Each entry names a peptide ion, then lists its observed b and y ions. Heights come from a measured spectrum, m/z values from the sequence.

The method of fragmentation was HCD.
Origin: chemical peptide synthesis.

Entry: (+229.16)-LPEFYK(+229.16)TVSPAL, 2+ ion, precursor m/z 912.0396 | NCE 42
132.102 10 y_1
203.139 40 y_2
300.192 150 y_3
343.254 999 b_1
387.224 40 y_4
440.307 30 b_2
569.350 160 b_3
618.873 130 b_6 2+
669.397 160 b_7 2+
716.418 110 b_4
718.931 60 b_8 2+
762.447 50 b_9 2+
846.492 10 b_11 2+
879.481 60 b_5
944.598 50 y_7
1107.661 20 y_8
1236.739 30 b_6
1254.729 20 y_9
1337.787 20 b_7
1383.772 10 y_10
1480.825 40 y_11

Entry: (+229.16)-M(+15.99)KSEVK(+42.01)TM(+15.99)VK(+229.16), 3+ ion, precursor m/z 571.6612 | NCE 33
253.154 70 b_2 2+
296.670 50 b_3 2+
311.693 60 y_3 2+
361.191 180 b_4 2+
362.217 140 y_4 2+
376.276 999 y_1
410.725 40 b_5 2+
447.270 150 y_5 2+
475.344 659 y_2
495.778 130 b_6 2+
505.301 240 b_2
546.302 80 b_7 2+
592.333 60 b_3
619.820 50 b_8 2+
622.380 370 y_3
721.375 250 b_4
723.427 589 y_4
820.444 220 b_5
893.533 140 y_5
990.549 80 b_6
992.601 30 y_6
1091.597 20 b_7

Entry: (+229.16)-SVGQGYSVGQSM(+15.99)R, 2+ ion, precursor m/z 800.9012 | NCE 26
175.119 579 y_1
317.202 839 b_1
322.154 90 y_2
409.186 120 y_3
416.271 999 b_2
473.292 300 b_3
594.266 350 y_5
601.351 629 b_4
642.804 60 y_12 2+
658.372 280 b_5
693.335 120 y_6
780.367 360 y_7
821.435 529 b_6
908.468 410 b_7
943.430 110 y_8
1000.452 360 y_9
1007.536 599 b_8
1064.557 220 b_9
1128.510 100 y_10
1185.532 509 y_11
1192.616 320 b_10
1284.600 290 y_12

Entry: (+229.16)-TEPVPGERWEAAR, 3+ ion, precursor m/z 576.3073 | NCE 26
175.119 430 y_1
317.193 310 y_3
331.218 80 b_1
394.712 310 y_6 2+
446.236 30 y_4
460.260 789 b_2
536.270 160 y_9 2+
548.303 220 b_8 2+
557.313 260 b_3
632.315 160 y_5
634.331 999 y_11 2+
641.343 30 b_9 2+
656.382 549 b_4
698.852 140 y_12 2+
705.864 440 b_10 2+
741.383 150 b_11 2+
776.901 619 b_12 2+
788.416 30 y_6
939.498 130 b_7
1071.533 20 y_9

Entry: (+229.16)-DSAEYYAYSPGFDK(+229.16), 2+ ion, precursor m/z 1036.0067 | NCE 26
345.197 260 b_1
376.276 999 y_1
432.229 100 b_2
491.303 120 y_2
503.266 150 b_3
632.309 410 b_4
638.371 40 y_3
695.393 60 y_4
792.445 889 y_5
795.372 340 b_5
879.477 539 y_6
958.436 350 b_6
1029.473 350 b_7
1042.541 270 y_7
1113.578 240 y_8
1192.536 260 b_8
1276.641 110 y_9
1279.568 250 b_9
1439.704 50 y_10
1568.747 10 y_11
1695.738 20 b_13

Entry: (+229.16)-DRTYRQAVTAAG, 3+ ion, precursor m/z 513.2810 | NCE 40
147.076 813 y_2
251.153 107 b_2 2+
345.197 293 b_1
461.259 280 b_5 2+
525.288 173 b_6 2+
560.807 413 b_7 2+
597.323 160 y_11 2+
610.341 306 b_8 2+
660.865 999 b_9 2+
696.383 493 b_10 2+

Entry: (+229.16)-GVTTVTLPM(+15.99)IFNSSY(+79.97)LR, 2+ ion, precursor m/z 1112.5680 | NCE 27
175.119 170 y_1
287.192 50 b_1
386.260 220 b_2
487.308 160 b_3
588.355 200 b_4
618.265 50 y_4
687.424 539 b_5
705.297 140 y_5
788.472 330 b_6
819.340 140 y_6
901.556 999 b_7
1079.492 110 y_8
1145.644 70 b_9
1258.728 80 b_10
1323.580 589 y_10
1405.796 50 b_11
1436.664 120 y_11
1537.712 250 y_12
1636.781 80 y_13
1737.828 50 y_14
1838.876 60 y_15

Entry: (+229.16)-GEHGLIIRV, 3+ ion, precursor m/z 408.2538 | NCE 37
274.187 44 y_2
277.150 549 b_3 2+
287.192 165 b_1
305.661 274 b_4 2+
362.203 44 b_5 2+
387.271 143 y_3
404.264 11 y_7 2+
416.234 999 b_2
500.355 187 y_4
553.293 33 b_3
610.315 77 b_4
613.440 55 y_5
670.461 132 y_6
723.399 11 b_5

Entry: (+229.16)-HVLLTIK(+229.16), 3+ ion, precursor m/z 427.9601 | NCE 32
184.118 30 b_1 2+
233.652 140 b_2 2+
245.184 30 y_2 2+
290.194 210 b_3 2+
346.736 50 b_4 2+
367.229 639 b_1
376.276 909 y_1
397.260 30 b_5 2+
466.298 999 b_2
489.360 569 y_2
579.382 709 b_3
590.407 739 y_3
692.466 120 b_4
703.492 250 y_4
793.513 40 b_5
816.576 10 y_5